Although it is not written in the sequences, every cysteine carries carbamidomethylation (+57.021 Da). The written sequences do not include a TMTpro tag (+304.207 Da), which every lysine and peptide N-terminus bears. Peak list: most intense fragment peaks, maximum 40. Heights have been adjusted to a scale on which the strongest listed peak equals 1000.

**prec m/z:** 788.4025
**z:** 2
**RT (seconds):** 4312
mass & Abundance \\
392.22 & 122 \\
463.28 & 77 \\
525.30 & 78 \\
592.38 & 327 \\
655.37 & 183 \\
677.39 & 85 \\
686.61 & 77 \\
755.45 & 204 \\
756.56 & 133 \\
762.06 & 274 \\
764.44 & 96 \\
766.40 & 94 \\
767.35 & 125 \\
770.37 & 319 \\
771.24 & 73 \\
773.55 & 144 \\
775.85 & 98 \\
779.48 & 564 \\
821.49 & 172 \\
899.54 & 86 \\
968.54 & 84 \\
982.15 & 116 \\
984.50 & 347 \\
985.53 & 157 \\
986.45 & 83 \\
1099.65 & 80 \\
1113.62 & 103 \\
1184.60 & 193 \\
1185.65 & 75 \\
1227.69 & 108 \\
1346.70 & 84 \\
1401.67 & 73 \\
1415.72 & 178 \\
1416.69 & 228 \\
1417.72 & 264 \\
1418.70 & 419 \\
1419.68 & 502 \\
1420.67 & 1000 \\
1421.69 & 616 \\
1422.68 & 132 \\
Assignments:
ion	m/z
y6	677.39
y7 +S	764.44
y8 +G	821.49
y9 +Y	984.50
y10 +E	1113.62
y11 +A	1184.60
b1 +S	392.22
b2 +A	463.28
b3 +E	592.38
b4 +Y	755.45
b6 +GS	899.54
b8 +SL	1099.65
b9 +Q	1227.69
b11 +SS	1401.67
b7-H2O	968.54
p-H2O 2+	779.48
y9 M+1	985.53
y11 M+1	1185.65
Sequence: SAEYGSSLQSSR, 0.99
Intensity explained: 36% | Backbone bonds with an ion: 9 of 11 | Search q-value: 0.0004 | Source protein: Keratin, type II cytoskeletal 80 (KRT80, Q6KB66) | Protein's organism: Homo sapiens | Neutral mass: 1574.790 Da | Order not shown by the fragments: S7-L8

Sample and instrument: Sample from Homo sapiens. Proteins were cut into peptides with trypsin. Precursors were fragmented using CID; instrument: Orbitrap Fusion. Fragment m/z values are accurate only to about 0.5.